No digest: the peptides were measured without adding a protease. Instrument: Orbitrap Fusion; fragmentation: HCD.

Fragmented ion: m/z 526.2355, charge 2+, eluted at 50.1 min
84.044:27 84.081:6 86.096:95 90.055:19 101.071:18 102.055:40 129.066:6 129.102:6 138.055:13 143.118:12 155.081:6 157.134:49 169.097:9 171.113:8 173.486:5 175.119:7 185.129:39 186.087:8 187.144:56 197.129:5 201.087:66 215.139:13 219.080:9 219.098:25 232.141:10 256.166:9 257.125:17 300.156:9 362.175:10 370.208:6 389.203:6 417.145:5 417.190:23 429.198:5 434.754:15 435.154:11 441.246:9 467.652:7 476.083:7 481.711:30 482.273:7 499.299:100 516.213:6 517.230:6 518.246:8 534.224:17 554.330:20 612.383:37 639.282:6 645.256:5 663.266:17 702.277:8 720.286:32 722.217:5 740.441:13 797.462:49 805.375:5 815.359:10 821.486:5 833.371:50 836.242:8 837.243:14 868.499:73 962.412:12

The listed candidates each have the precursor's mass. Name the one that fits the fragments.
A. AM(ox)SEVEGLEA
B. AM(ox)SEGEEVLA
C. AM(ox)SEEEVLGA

AM(ox)SEVEGLEA, option A.

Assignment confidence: 0.99
Interpreted peaks: 86.10 imm(L/I) | 201.09 y2-H2O | 833.37 b8 | 102.06 imm(E) | 720.29 b7 | 84.04 imm(E-H2O) | 219.10 y2 | 90.06 y1 | 534.22 b5 | 663.27 b6 | 962.41 b9 | 435.15 b4 | 815.36 b8-H2O | 219.08 b2 | 300.16 internal EGL | 518.25 y5 | 702.28 b7-H2O | 155.08 b2-CH4SO | 517.23 p-H2O(2+) | 389.20 y4 | 516.21 b5-H2O | 417.15 b4-H2O | 429.20 internal EGLE | 645.26 b6-H2O | 805.38 a8
Probably mixed in: ALAGQLPAVGR/2 at m/z 526.82, with 175.12 y1 | 185.13 b2 | 232.14 y2 | 256.17 b3 | 441.25 b5 | 499.30 y5 | 554.33 b6 | 612.38 y6 | 740.44 y7 | 797.46 y8 | 821.49 b9 | 868.50 y9